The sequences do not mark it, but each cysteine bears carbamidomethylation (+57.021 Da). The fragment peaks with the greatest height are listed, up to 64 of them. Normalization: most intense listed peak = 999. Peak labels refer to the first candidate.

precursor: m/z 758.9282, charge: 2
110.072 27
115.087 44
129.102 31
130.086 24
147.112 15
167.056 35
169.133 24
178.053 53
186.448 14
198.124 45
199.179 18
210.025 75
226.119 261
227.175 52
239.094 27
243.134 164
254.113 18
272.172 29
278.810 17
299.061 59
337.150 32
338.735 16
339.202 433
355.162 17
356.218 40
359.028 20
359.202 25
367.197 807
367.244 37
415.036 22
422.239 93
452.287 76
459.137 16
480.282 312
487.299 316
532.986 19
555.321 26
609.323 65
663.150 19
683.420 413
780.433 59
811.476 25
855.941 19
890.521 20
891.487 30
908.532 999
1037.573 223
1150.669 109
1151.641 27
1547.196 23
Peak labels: 147.112 (y1), 487.299 (y4), 683.420 (y6), 811.476 (y7), 908.532 (y8), 1037.573 (y9), 1150.669 (y10), 254.113 (b3), 367.197 (b4), 480.282 (b5), 609.323 (b6), 129.102 (y1-H2O), 130.086 (y1-NH3), 890.521 (y8-H2O), 226.119 (a3), 339.202 (a4), 452.287 (a5), 199.179 (internal LL-CO), 227.175 (internal LL), 243.134 (internal LE), 337.150 (internal EPQ-H2O), 355.162 (internal EPQ), 356.218 (internal LLE), 422.239 (internal PQPV)
Match: (pyro)-QAALLEPQPVPSRK (99%)
Chemical formula: C68H113N19O20
Monoisotopic mass: 1515.8409 Da
Precursor error: +0.6 ppm
Intensity explained: 85%
Stretches of unproven order: Q1-A3, P9-V10, P11-R13

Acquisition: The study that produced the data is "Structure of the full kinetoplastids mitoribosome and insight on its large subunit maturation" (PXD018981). Species listed for the study: Leishmania tarentolae and Trypanosoma cruzi cruzi. Enzymatic digestion was performed using trypsin. Instrument: Q Exactive, HCD.